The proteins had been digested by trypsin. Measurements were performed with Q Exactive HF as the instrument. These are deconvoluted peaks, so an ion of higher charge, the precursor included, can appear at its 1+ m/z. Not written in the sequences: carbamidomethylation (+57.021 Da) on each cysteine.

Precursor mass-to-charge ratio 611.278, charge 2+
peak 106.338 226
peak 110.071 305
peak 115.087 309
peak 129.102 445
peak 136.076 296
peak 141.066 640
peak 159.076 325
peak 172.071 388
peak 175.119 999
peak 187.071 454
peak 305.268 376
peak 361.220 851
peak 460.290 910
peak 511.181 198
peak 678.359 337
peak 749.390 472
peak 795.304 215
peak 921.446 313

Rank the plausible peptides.
ADNGDAW[Dioxidation]VSVR (prob. 90%)

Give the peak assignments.
159.076 (a2), 172.071 (int NG), 175.119 (y1), 187.071 (b2), 361.220 (y3), 460.290 (y4), 678.359 (y5), 749.390 (y6), 921.446 (y8)

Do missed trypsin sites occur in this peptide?
Zero.

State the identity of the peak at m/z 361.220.
The peak at m/z 361.220 is assigned to y3, which represents the last 3 residues (SVR), charge 1+.

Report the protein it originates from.
Chaperone protein DnaK (dnaK, Q0K757), residues 96 to 106.

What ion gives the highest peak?
m/z 175.119 corresponds to y1, i.e. the last residue (R), charge 1+.